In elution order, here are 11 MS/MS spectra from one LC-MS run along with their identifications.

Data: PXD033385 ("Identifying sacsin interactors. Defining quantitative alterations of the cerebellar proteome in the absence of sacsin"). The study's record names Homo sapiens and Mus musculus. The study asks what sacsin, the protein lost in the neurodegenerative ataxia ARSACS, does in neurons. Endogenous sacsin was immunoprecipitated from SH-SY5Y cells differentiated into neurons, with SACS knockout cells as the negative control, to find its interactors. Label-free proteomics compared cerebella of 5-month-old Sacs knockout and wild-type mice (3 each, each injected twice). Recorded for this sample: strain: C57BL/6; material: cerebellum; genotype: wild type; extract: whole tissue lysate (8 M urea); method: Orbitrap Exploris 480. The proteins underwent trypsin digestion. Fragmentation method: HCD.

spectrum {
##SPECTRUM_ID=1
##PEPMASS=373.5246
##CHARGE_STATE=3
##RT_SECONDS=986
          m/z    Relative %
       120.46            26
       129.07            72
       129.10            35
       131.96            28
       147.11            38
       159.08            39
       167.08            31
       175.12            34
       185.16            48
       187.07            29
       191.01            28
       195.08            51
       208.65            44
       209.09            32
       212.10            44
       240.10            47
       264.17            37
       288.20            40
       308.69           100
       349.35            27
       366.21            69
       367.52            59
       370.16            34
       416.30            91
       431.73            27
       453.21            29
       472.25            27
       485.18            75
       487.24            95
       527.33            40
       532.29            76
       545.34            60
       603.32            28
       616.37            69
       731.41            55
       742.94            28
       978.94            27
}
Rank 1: QQMDAELRK
Confidence: 99%
Alternative assignments: none in contention
Stretches of unproven order: L7-R8
Annotated peaks:
| m/z | ion |
|---|---|
| 129.10 | y1-H2O |
| 147.11 | y1 |
| 159.08 | DA-CO internal |
| 187.07 | DA internal |
| 208.65 | y3++ |
| 240.10 | b2-NH3 |
| 264.17 | y4-H2O++ |
| 308.69 | y5++ |
| 366.21 | y6++ |
| 367.52 | parent-H2O+++ |
| 370.16 | b3-H2O |
| 416.30 | y3 |
| 431.73 | y7++ |
| 485.18 | b4-H2O |
| 487.24 | y8-NH3++ |
| 527.33 | y4-H2O |
| 545.34 | y4 |
| 616.37 | y5 |
| 731.41 | y6 |

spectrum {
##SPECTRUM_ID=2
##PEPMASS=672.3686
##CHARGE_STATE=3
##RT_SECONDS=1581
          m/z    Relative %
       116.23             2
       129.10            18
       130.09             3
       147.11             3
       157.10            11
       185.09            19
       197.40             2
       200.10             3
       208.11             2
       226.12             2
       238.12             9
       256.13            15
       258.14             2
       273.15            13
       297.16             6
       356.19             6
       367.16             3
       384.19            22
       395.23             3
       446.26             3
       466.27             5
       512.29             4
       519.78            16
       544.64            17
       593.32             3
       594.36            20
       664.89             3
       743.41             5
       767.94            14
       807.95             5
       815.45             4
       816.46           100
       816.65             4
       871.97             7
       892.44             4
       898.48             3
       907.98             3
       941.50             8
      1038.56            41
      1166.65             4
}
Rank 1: SPAQPPVTAKPPAQQAGLEK
Confidence: 90%
Alternative assignments: none in contention
Protein: Protein piccolo (Pclo, Q9QYX7)
Stretches of unproven order: S1-P2, P6-A9, P12-A16, G17-E19
Annotated peaks:
| m/z | ion |
|---|---|
| 129.10 | y1-H2O |
| 130.09 | y1-NH3 |
| 147.11 | y1 |
| 157.10 | a2 |
| 185.09 | b2 |
| 200.10 | AQ internal |
| 226.12 | QP internal |
| 238.12 | b3-H2O |
| 256.13 | b3 |
| 258.14 | y2-H2O |
| 297.16 | PAQ internal |
| 356.19 | a4 |
| 367.16 | b4-NH3 |
| 384.19 | b4 |
| 395.23 | PPVT internal |
| 446.26 | y4 |
| 466.27 | PPVTA internal |
| 519.78 | y10++ |
| 594.36 | PPVTAK internal |
| 767.94 | y15++ |
| 807.95 | y16-NH3++ |
| 816.46 | y16++ |
| 871.97 | y17-NH3++ |
| 941.50 | y9 |
| 1038.56 | y10 |
| 1166.65 | y11 |

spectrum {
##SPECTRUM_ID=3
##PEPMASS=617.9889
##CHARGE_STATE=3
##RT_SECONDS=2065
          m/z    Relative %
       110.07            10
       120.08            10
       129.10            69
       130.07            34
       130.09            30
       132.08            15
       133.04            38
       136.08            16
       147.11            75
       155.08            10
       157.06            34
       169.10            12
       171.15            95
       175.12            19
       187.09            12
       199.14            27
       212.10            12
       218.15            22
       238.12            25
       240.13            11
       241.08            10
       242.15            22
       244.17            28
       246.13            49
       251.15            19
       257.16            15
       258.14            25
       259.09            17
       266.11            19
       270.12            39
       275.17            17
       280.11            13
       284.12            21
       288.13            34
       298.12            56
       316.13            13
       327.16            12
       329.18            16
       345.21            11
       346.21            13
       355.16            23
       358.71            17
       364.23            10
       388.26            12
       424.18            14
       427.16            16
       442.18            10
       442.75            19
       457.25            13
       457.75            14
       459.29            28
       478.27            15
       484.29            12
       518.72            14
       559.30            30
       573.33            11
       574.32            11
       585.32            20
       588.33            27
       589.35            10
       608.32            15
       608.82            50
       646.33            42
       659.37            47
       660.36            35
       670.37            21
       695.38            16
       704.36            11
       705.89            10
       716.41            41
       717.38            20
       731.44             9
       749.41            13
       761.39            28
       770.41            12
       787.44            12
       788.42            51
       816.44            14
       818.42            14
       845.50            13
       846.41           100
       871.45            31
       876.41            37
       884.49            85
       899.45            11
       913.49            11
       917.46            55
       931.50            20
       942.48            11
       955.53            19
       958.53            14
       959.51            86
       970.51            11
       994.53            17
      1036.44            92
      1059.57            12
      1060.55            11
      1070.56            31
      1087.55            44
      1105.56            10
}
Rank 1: [Gln->pyro-Glu]-QTAASAGLVDAPAPSAASRK
Confidence: 99%
Alternative assignments: none in contention
Protein: Synapsin-2 (Syn2, Q64332)
Stretches of unproven order: Q1-A3, G7-L8, P14-R19
Annotated peaks:
| m/z | ion |
|---|---|
| 129.10 | y1-H2O |
| 130.09 | y1-NH3 |
| 147.11 | y1 |
| 266.11 | b3-H2O |
| 284.12 | b3 |
| 327.16 | a4 |
| 355.16 | b4 |
| 358.71 | y7++ |
| 424.18 | b5-H2O |
| 442.75 | y9++ |
| 478.27 | y10++ |
| 585.32 | y12++ |
| 670.37 | y14++ |
| 705.89 | y15++ |
| 716.41 | y7 |
| 749.41 | y16++ |
| 770.41 | y8-NH3 |
| 787.44 | y8 |
| 884.49 | y9 |
| 955.53 | y10 |
| 1070.56 | y11 |
Further peaks fit a co-eluting peptide: RNEFLGELQK [z=2] - y2 275.17, y3 388.26, y5 574.32, b7 846.41, b9 1087.55

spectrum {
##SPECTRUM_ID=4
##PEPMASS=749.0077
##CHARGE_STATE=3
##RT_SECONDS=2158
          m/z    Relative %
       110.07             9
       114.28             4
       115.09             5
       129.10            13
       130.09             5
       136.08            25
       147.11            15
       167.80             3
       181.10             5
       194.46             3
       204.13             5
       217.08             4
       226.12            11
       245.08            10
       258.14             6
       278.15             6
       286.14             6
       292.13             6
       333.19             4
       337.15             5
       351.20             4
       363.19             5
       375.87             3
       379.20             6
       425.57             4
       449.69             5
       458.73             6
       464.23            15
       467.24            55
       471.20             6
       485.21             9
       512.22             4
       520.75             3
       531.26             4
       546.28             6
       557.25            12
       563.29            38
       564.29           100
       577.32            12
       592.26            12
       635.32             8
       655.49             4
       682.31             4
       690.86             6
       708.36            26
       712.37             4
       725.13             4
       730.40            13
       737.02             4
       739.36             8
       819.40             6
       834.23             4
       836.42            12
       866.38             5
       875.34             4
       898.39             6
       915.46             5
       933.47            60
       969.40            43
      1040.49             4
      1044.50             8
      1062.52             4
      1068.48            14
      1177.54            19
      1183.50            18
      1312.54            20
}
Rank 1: YQQHPEDAVDEPQMLTSEK
Confidence: 99%
Alternative assignments: none in contention
Protein: DNA (cytosine-5)-methyltransferase 1 (Dnmt1, P13864)
Stretches of unproven order: Y1-Q2, Q3-H4, P5-D7, S17-E18
Annotated peaks:
| m/z | ion |
|---|---|
| 110.07 | Imm-H |
| 129.10 | y1-H2O |
| 130.09 | y1-NH3 |
| 136.08 | Imm-Y |
| 147.11 | y1 |
| 217.08 | SE internal |
| 226.12 | PQ internal |
| 245.08 | ED internal |
| 258.14 | y2-H2O |
| 286.14 | DAV internal |
| 292.13 | b2 |
| 363.19 | y3 |
| 449.69 | b7++ |
| 458.73 | y8-NH3++ |
| 464.23 | y4 |
| 467.24 | y8++ |
| 485.21 | b8++ |
| 557.25 | b4 |
| 577.32 | y5 |
| 592.26 | b10++ |
| 708.36 | y6 |
| 819.40 | y7-NH3 |
| 836.42 | y7 |
| 915.46 | y8-H2O |
| 933.47 | y8 |
| 969.40 | b8 |
| 1044.50 | y9-H2O |
| 1062.52 | y9 |
| 1068.48 | b9 |
| 1177.54 | y10 |
| 1183.50 | b10 |
| 1312.54 | b11 |

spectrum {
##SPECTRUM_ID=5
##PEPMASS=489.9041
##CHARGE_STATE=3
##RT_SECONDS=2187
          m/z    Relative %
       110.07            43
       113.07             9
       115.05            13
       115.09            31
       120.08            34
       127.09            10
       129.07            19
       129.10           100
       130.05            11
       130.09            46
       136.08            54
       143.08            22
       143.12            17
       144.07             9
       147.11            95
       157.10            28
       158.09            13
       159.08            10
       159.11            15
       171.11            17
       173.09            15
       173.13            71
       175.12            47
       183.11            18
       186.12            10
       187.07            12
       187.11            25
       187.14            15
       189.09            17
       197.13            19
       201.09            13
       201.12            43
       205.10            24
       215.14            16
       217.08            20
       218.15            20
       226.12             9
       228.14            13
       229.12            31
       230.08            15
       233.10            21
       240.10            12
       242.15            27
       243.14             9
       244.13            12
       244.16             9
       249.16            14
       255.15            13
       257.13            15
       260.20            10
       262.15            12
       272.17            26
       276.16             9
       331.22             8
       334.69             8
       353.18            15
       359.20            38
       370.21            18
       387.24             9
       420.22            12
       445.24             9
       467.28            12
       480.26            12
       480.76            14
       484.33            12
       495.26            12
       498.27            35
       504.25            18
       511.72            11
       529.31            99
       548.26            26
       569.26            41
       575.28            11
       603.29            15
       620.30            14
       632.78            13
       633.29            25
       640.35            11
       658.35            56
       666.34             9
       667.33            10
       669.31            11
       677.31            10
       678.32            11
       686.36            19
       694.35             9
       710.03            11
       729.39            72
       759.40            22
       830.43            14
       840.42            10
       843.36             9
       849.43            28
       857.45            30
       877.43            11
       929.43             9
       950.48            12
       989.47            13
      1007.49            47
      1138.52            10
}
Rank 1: IDTMGTYHGMTLK
Confidence: 99%
Alternative assignments: none in contention
Protein: Parafibromin (CDC73, Q6P1J9)
Stretches of unproven order: I1-D2, H8-T11
Annotated peaks:
| m/z | ion |
|---|---|
| 110.07 | Imm-H |
| 129.10 | y1-H2O |
| 130.09 | y1-NH3 |
| 136.08 | Imm-Y |
| 147.11 | y1 |
| 201.12 | a2 |
| 229.12 | b2 |
| 260.20 | y2 |
| 334.69 | y6-H2O++ |
| 495.26 | y9-H2O++ |
| 504.25 | y9++ |
| 620.30 | y11++ |
| 669.31 | y12-NH3++ |
| 686.36 | y6 |
| 849.43 | y7 |
| 950.48 | y8 |
| 989.47 | y9-H2O |
| 1007.49 | y9 |
| 1138.52 | y10 |
Further peaks fit a co-eluting peptide: AAVQQLQAEGLSPR [z=3] - b2 143.08, y1 175.12, b3 242.15, y2 272.17, y3 359.20, b4 370.21, b5 498.27, y5 529.31, y6 658.35, y7 729.39, y8 857.45

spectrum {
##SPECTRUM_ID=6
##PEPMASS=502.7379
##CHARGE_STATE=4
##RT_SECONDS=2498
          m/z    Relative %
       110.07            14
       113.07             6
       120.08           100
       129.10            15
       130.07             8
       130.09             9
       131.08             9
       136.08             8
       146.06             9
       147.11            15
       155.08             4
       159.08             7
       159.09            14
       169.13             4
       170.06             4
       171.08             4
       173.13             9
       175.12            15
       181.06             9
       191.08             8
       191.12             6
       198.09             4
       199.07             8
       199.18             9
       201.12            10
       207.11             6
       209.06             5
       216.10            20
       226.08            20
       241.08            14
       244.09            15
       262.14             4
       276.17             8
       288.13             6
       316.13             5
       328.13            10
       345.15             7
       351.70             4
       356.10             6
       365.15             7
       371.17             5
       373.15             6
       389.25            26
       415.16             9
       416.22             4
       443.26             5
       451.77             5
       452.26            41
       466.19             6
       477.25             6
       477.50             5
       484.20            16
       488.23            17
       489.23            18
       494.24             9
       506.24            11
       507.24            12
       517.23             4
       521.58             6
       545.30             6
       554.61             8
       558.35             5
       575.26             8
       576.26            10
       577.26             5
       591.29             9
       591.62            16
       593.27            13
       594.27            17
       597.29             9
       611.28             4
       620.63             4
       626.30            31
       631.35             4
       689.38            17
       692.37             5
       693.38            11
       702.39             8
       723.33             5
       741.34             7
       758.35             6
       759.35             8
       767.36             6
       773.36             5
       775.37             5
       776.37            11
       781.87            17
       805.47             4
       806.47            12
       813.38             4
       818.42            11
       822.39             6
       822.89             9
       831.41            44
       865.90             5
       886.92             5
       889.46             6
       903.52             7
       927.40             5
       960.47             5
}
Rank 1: MSQVMREWEEAERQAK
Confidence: 99%
Alternative assignments: none in contention
Stretches of unproven order: M5-W8, E12-A15
Annotated peaks:
| m/z | ion |
|---|---|
| 129.10 | y1-H2O |
| 130.09 | y1-NH3 |
| 147.11 | y1 |
| 159.09 | Imm-W |
| 191.08 | a2 |
| 201.12 | y2-NH3 |
| 351.70 | y6++ |
| 416.22 | y7++ |
| 521.58 | y12+++ |
| 554.61 | y13+++ |
| 597.29 | y14+++ |
| 626.30 | y15+++ |
| 631.35 | y5 |
| 702.39 | y6 |
| 773.36 | y12-NH3++ |
| 781.87 | y12++ |
| 822.39 | y13-H2O++ |
| 822.89 | y13-NH3++ |
| 831.41 | y13++ |
| 886.92 | y14-NH3++ |
| 960.47 | y8 |

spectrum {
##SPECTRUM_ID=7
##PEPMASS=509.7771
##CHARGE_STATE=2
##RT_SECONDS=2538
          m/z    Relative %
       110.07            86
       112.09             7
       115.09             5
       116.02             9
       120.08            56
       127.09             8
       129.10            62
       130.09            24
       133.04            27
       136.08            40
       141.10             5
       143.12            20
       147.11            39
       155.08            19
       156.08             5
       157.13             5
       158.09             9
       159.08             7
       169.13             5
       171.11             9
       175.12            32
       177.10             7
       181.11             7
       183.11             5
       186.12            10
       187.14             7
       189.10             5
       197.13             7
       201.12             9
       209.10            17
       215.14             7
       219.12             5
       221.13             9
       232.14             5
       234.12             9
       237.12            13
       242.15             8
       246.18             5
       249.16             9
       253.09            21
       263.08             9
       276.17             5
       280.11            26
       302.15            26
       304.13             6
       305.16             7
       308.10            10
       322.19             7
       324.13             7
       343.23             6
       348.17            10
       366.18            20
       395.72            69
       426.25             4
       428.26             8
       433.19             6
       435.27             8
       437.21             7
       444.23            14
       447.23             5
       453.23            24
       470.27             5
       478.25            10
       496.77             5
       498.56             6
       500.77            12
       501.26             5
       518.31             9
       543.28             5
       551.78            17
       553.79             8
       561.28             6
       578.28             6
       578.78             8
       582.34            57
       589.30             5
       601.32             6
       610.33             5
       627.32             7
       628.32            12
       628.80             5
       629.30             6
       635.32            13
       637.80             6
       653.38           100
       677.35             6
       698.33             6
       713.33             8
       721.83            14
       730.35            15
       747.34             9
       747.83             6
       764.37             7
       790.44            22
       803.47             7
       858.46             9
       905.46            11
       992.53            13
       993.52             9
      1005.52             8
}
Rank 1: LDHAFLFR
Confidence: 99%
Alternative assignments: none in contention
Stretches of unproven order: none
Annotated peaks:
| m/z | ion |
|---|---|
| 110.07 | Imm-H |
| 112.09 | Imm-R-NH3 |
| 120.08 | Imm-F |
| 158.09 | y1-NH3 |
| 175.12 | y1 |
| 181.11 | HA-CO internal |
| 201.12 | a2 |
| 209.10 | HA internal |
| 219.12 | AF internal |
| 253.09 | DH internal |
| 305.16 | y2-NH3 |
| 322.19 | y2 |
| 324.13 | DHA internal |
| 348.17 | b3-H2O |
| 366.18 | b3 |
| 395.72 | y6++ |
| 435.27 | y3 |
| 437.21 | b4 |
| 444.23 | y7-H2O++ |
| 453.23 | y7++ |
| 500.77 | parent-H2O++ |
| 501.26 | parent-NH3++ |
| 582.34 | y4 |
| 653.38 | y5 |
| 790.44 | y6 |
| 905.46 | y7 |

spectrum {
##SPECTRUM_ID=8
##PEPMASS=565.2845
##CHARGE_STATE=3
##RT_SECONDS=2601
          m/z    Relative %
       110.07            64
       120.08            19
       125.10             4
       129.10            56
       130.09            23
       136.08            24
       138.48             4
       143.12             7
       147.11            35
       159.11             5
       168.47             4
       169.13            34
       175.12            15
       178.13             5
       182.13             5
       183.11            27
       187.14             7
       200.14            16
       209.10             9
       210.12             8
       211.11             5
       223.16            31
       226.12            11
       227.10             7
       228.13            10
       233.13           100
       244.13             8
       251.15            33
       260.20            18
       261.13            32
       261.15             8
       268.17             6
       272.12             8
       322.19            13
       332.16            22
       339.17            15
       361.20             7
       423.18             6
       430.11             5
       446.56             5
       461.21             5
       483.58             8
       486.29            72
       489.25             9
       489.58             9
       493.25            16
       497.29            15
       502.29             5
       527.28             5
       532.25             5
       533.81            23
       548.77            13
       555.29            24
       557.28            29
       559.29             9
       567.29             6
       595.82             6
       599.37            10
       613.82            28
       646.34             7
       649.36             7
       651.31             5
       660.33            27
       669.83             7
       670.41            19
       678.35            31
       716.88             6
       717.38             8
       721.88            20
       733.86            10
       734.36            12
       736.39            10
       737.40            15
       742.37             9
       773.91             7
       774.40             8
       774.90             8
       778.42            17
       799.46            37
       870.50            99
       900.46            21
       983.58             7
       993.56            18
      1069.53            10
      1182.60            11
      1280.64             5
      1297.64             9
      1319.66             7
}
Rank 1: [Gln->pyro-Glu]-QVQEIQSHMGRLER
Confidence: 90%
Alternative assignments: none in contention
Protein: Golgi SNAP receptor complex member 2 (Gosr2, O35166)
Stretches of unproven order: Q1-V2, S7-E13
Annotated peaks:
| m/z | ion |
|---|---|
| 110.07 | Imm-H |
| 175.12 | y1 |
| 183.11 | a2 |
| 211.11 | b2 |
| 339.17 | b3 |
| 493.25 | y8++ |
| 548.77 | y9-NH3++ |
| 557.28 | y9++ |
| 559.29 | parent-H2O+++ |
| 613.82 | y10++ |
| 669.83 | y11-NH3++ |
| 678.35 | y11++ |
| 733.86 | y12-NH3++ |
| 742.37 | y12++ |
Further peaks fit a co-eluting peptide: M[Oxidation]IAEAIPELK [z=2] - y1 147.11, y2 260.20, b2 261.13, b3 332.16, y4 486.29, y5 599.37, y6 670.41, y7 799.46, y8 870.50, y9 983.58

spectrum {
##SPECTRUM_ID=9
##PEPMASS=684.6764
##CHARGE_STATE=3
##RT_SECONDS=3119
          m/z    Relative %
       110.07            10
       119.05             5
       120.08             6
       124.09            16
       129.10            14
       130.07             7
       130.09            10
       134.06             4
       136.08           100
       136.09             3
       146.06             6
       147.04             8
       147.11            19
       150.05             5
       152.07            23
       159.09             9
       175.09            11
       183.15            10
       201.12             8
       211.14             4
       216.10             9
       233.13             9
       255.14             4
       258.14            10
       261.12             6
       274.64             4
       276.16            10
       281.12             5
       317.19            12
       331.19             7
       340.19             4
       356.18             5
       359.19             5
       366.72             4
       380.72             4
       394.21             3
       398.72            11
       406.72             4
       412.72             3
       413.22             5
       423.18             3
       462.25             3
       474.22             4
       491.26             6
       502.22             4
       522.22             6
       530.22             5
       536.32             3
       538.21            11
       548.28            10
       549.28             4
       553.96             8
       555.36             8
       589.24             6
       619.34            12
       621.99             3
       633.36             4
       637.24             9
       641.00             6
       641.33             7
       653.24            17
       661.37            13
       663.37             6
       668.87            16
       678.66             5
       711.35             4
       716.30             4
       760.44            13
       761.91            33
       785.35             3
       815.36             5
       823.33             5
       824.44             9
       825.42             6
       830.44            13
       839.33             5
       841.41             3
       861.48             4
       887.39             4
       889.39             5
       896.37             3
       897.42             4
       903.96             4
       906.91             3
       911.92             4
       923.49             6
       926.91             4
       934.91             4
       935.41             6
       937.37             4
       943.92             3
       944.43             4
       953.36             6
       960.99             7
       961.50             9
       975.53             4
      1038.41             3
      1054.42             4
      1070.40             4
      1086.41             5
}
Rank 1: MGGFHWVPRDAQDALVPR
Confidence: 90%
Alternative assignments: none in contention
Stretches of unproven order: G3-F4, P8-D13, A14-L15, V16-R18
Annotated peaks:
| m/z | ion |
|---|---|
| 110.07 | Imm-H |
| 120.08 | Imm-F |
| 159.09 | Imm-W |
| 255.14 | y2-NH3 |
| 530.22 | b5 |
| 555.36 | y5 |
| 619.34 | y11++ |
| 621.99 | y16+++ |
| 641.00 | y17+++ |
| 668.87 | y12++ |
| 678.66 | parent-H2O+++ |
| 716.30 | b6 |
| 761.91 | y13++ |
| 815.36 | b7 |
| 830.44 | y14++ |
| 841.41 | b15++ |
| 923.49 | y16-H2O++ |
| 960.99 | y17++ |
| 961.50 | y17++ isotope |

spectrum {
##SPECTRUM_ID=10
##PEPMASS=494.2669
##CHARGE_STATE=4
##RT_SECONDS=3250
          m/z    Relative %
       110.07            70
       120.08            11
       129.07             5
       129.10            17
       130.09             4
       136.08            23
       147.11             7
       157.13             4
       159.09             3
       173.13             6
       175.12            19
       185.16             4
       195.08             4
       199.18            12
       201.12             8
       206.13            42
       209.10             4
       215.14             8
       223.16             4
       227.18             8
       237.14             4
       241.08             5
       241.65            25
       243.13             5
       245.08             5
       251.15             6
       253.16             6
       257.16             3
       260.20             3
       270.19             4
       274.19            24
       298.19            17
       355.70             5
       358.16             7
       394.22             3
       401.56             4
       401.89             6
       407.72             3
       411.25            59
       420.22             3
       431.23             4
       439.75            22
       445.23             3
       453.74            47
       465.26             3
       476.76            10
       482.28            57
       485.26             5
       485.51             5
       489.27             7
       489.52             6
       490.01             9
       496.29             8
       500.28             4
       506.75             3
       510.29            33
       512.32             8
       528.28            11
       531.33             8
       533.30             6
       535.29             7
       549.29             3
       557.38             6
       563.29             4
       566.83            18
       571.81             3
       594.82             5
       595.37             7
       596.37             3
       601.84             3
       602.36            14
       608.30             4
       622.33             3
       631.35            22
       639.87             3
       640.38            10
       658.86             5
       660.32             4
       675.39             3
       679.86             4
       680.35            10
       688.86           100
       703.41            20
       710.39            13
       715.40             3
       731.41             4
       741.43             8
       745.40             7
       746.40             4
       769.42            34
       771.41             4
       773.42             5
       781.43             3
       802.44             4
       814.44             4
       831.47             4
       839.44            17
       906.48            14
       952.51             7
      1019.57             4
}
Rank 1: QEISSLKDELQTALRDK
Confidence: 90%
Alternative assignments: none in contention
Stretches of unproven order: Q1-I3, D8-L10, L14-D16
Annotated peaks:
| m/z | ion |
|---|---|
| 129.10 | y1-H2O |
| 130.09 | y1-NH3 |
| 147.11 | y1 |
| 241.08 | b2-NH3 |
| 257.16 | y4-H2O++ |
| 407.72 | y7-NH3++ |
| 490.01 | parent-NH3++++ |
| 506.75 | b9-H2O++ |
| 531.33 | y4 |
| 535.29 | y14+++ |
| 563.29 | b10-H2O++ |
| 594.82 | y10++ |
| 602.36 | y5 |
| 658.86 | y11++ |
| 703.41 | y6 |
| 715.40 | y12++ |
| 769.42 | b7-NH3 |
| 802.44 | y14++ |
| 814.44 | y7-NH3 |
| 831.47 | y7 |

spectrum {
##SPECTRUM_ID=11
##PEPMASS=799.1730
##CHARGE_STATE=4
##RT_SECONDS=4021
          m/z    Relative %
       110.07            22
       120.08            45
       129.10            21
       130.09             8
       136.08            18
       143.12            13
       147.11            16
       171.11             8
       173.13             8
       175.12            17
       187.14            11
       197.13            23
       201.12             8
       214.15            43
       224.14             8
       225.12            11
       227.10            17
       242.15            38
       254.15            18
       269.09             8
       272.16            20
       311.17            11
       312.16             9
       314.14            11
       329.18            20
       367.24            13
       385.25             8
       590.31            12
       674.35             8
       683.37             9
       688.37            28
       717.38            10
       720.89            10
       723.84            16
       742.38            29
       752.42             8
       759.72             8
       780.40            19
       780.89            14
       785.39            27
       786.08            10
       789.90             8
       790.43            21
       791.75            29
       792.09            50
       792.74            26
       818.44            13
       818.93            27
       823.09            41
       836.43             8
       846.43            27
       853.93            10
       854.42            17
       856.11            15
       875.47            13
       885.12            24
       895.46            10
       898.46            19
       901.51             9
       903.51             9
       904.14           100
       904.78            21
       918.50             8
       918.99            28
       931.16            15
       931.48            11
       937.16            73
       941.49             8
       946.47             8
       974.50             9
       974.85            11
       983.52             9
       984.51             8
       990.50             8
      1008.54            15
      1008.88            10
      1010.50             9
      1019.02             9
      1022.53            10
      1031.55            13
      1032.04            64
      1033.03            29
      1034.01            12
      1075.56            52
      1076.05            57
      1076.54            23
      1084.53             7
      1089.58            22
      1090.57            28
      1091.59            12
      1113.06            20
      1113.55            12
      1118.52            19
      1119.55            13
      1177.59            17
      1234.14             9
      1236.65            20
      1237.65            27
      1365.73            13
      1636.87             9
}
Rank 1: GLTIVGSVLEGTFLDNHPQAQRAEESIRR
Confidence: 99%
Alternative assignments: none in contention
Protein: Solute carrier family 12 member 5 (Slc12a5, Q91V14)
Stretches of unproven order: G1-L2, F13-D15, N16-H17, P18-Q21, R22-R28
Annotated peaks:
| m/z | ion |
|---|---|
| 110.07 | Imm-H |
| 120.08 | Imm-F |
| 143.12 | a2 |
| 171.11 | b2 |
| 173.13 | SI-CO internal |
| 175.12 | y1 |
| 201.12 | SI internal |
| 254.15 | b3-H2O |
| 272.16 | b3 |
| 367.24 | b4-H2O |
| 385.25 | b4 |
| 720.89 | y12++ |
| 742.38 | y19+++ |
| 780.40 | y13-H2O++ |
| 780.89 | y13-NH3++ |
| 785.39 | y20+++ |
| 823.09 | y21+++ |
| 846.43 | y14++ |
| 856.11 | y22+++ |
| 885.12 | y23+++ |
| 904.14 | y24+++ |
| 937.16 | y25+++ |
| 974.85 | y26+++ |
| 1008.54 | y27+++ |
| 1034.01 | y17++ |
| 1075.56 | y18-H2O++ |
| 1076.05 | y18-NH3++ |
| 1084.53 | y18++ |
| 1089.58 | b21++ |
| 1113.06 | y19++ |
| 1177.59 | y20++ |
| 1234.14 | y21++ |